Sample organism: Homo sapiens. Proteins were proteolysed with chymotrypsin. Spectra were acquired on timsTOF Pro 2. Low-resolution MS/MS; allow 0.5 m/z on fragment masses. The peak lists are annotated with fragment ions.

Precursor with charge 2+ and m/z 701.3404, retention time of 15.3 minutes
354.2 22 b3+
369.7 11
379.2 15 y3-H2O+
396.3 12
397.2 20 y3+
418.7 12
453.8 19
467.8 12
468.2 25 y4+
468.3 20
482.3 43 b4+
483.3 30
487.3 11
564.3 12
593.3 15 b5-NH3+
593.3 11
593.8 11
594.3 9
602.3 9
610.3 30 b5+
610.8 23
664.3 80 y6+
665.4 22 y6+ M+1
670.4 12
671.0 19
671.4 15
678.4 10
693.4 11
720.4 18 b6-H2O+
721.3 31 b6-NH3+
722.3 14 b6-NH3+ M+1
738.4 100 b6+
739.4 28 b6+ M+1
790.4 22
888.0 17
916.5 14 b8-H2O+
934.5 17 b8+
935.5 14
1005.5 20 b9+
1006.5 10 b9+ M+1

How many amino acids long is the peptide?
A total of 12 residues.

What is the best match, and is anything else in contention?
QQPQQQPVAQSY
Est. probability: 99%

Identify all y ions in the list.
y3, y4 and y6.

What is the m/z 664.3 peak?
m/z 664.3 is labelled y6+, which refers to the last 6 residues (PVAQSY), charge 1+.